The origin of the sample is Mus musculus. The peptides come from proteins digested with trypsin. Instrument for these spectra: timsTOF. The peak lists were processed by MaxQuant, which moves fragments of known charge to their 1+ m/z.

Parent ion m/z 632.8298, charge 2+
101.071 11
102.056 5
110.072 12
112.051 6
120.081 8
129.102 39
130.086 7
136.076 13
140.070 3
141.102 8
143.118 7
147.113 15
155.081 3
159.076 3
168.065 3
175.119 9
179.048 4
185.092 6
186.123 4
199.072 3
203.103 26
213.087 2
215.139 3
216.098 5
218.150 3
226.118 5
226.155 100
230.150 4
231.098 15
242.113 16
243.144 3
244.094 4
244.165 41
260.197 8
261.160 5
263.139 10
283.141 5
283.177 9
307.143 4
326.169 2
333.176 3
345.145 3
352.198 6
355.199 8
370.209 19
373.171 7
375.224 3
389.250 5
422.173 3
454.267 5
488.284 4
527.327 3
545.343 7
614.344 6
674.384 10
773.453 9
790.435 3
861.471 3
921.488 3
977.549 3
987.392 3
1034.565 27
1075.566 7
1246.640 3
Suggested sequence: TEGGFVEGVNKK (0.99)
Mods: none | Chemical formula: C55H89N15O19 | Monoisotopic mass: 1263.6459 Da | Precursor error: -0.7 ppm | Share of listed intensity explained: 31% | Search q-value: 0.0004 | Source protein: Bile salt-activated lipase (Cel, Q64285) | Location: 28-39 | Observed mass: 1263.645 Da | Specificity: one end was not made by the enzyme | Stretches of unproven order: T1-E2, G8-V9, N10-K11
Fragment annotation: imm(E) = 102.056, imm(F) = 120.081, y1-H2O = 129.102, y1-NH3 = 130.086, y1 = 147.113, a2 = 203.103, b2-H2O = 213.087, b2 = 231.098, int(EGG) = 244.094, b4 = 345.145, y3 = 389.250, y5 = 545.343, y6 = 674.384, y7 = 773.453, y9 = 977.549, y10 = 1034.565